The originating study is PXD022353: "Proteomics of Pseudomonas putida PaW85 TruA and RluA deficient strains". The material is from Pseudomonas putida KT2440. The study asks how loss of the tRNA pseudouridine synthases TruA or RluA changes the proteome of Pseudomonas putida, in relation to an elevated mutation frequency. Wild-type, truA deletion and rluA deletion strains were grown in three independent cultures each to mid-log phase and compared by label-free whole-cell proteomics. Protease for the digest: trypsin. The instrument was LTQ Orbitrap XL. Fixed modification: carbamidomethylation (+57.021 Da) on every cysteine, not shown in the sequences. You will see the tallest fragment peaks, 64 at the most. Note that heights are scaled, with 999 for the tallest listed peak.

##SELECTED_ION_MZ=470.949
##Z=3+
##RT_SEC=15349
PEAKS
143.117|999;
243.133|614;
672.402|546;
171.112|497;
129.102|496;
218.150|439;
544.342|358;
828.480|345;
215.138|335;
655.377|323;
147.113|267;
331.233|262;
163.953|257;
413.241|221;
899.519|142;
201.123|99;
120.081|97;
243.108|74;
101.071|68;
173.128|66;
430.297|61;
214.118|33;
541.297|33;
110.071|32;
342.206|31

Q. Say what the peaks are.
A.
- 143.117: a2
- 243.133: internal-LE
- 672.402: y6
- 171.112: b2
- 129.102: y1-18
- 218.150: y2
- 544.342: y5
- 828.480: y8
- 215.138: internal-LE-28
- 655.377: y6-17
- 147.113: y1
- 331.233: y3
- 413.241: b4
- 899.519: y9
- 201.123: y2-17
- 243.108: internal-QN
- 101.071: Q immonium
- 430.297: y4
- 214.118: internal-NV

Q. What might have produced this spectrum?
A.
1) AVLEVAGVQNVLAK: 99%

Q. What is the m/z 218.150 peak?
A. m/z 218.150 is assigned as y2, that is, the last 2 residues (AK), charge 1+.

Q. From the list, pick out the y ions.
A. y1, y2, y3, y4, y5, y6, y8 and y9.